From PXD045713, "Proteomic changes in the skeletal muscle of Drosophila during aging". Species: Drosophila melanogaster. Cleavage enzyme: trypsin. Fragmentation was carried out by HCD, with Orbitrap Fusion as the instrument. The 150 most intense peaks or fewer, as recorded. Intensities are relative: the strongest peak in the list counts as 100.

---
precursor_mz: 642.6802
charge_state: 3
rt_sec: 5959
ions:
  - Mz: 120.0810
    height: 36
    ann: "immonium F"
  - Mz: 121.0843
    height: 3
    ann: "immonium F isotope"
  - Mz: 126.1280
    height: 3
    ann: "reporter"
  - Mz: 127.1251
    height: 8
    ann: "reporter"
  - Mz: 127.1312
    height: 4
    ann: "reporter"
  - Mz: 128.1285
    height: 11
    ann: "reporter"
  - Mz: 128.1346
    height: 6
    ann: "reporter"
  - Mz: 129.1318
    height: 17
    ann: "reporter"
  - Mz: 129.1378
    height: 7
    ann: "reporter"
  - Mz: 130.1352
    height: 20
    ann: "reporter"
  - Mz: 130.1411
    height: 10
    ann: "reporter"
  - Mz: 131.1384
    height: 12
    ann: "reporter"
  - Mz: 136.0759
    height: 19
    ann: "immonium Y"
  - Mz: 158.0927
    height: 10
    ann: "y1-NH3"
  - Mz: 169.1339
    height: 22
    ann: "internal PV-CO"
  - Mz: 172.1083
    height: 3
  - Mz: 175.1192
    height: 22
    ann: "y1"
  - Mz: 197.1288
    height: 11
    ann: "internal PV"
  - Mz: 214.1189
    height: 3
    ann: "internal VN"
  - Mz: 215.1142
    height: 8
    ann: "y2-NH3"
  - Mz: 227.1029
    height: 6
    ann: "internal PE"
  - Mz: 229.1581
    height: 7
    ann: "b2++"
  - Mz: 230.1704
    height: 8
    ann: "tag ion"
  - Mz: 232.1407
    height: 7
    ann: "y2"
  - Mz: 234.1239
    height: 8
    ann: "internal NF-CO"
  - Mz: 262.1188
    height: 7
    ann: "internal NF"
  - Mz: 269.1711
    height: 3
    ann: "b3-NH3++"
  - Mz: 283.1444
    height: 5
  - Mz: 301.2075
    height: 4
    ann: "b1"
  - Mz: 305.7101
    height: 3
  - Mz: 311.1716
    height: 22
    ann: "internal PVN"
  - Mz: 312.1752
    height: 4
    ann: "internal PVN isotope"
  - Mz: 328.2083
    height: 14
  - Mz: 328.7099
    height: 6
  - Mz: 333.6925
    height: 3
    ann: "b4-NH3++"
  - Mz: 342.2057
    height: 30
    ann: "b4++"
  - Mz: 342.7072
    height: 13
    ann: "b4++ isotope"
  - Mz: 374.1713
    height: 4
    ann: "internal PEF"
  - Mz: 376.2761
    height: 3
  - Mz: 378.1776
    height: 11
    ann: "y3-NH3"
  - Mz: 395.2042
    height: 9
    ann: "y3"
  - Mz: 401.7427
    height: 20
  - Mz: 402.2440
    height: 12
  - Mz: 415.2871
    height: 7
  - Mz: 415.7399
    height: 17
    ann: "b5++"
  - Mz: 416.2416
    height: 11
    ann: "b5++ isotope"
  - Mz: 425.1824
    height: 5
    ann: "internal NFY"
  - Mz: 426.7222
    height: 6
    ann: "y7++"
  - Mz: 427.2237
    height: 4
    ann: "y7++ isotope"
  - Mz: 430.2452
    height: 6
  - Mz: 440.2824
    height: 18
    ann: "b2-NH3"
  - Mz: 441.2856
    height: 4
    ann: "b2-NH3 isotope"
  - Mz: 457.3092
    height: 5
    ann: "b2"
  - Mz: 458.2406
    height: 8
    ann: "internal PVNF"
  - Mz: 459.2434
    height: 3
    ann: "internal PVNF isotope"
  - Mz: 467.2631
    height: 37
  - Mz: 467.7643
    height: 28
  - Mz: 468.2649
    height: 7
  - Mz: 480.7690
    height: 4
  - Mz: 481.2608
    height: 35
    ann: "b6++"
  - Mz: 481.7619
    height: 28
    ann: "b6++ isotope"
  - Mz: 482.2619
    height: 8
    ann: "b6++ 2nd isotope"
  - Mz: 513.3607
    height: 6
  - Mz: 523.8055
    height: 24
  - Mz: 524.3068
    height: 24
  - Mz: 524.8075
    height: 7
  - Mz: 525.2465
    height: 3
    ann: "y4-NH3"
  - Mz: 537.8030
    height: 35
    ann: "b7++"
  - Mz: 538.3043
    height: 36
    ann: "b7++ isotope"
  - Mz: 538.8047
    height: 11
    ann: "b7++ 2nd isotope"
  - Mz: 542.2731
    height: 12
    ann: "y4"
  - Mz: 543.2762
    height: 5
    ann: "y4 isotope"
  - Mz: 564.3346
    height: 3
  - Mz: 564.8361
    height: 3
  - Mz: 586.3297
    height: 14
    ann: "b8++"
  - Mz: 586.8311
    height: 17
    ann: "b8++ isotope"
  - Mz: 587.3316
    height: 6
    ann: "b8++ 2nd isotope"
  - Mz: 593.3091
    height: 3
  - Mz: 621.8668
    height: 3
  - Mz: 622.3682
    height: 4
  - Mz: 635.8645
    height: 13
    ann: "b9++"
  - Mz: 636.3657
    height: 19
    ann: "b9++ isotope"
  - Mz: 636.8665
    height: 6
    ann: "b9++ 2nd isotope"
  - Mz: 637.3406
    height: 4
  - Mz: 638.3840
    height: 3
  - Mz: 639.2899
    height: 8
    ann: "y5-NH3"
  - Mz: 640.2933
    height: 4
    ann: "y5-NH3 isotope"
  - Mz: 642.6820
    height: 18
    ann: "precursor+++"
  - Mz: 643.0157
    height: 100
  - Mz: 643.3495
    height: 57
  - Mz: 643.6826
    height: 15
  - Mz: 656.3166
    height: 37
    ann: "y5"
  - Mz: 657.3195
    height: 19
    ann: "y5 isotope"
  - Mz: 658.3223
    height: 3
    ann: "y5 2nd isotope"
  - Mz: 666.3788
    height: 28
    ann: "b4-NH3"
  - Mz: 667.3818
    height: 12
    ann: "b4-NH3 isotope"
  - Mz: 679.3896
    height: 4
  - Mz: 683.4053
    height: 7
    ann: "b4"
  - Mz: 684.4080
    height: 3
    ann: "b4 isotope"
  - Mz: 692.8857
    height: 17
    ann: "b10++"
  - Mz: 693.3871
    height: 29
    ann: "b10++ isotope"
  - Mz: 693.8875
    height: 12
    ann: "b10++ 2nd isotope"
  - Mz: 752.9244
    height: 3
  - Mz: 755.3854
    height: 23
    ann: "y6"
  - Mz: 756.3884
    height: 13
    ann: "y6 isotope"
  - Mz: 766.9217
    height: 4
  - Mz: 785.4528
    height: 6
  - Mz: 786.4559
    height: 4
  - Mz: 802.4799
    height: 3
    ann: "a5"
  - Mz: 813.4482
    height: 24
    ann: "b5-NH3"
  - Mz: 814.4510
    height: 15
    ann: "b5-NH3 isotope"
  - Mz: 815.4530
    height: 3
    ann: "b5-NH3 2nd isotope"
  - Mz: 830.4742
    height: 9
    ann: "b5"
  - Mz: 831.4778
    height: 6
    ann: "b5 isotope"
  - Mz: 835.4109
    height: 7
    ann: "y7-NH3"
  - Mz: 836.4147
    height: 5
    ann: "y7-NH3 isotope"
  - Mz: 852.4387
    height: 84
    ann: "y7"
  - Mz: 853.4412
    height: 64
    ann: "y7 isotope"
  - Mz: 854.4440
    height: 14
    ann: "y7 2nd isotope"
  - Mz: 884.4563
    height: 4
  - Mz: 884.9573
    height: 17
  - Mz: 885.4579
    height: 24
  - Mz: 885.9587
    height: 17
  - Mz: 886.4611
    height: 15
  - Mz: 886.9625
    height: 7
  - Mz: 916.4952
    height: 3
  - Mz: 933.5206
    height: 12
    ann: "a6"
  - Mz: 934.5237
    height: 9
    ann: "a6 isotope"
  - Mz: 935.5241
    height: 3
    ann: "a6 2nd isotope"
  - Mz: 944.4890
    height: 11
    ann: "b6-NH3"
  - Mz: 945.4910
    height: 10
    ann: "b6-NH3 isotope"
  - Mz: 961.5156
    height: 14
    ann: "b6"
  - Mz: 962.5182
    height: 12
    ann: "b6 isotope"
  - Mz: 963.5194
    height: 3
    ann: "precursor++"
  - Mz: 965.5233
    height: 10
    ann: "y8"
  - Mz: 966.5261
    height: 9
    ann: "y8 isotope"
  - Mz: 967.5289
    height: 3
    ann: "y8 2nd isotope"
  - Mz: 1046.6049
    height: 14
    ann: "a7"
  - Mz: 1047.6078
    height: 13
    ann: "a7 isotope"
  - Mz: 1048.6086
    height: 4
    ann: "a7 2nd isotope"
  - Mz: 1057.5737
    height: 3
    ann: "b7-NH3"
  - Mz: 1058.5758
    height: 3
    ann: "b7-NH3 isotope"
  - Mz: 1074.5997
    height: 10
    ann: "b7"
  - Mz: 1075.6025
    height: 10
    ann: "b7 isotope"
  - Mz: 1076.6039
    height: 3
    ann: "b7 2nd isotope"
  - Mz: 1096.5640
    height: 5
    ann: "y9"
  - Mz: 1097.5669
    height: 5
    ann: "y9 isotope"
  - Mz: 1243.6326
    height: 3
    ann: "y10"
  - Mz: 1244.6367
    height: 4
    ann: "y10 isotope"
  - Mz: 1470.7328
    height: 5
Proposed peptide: [TMT6plex]-ARPEFMLPVNFYGR
Est. probability: 99%
Monoisotopic mass: 1925.0185 Da
Share of listed intensity explained: 72%
Backbone bonds with an ion: 12 of 13
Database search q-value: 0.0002
Protein match: Glycogen phosphorylase (Glyp, Q9XTL9)
Residues: 193-206
Precursor neutral mass: 1925.019 Da
Residues the ladder does not order: P3-E4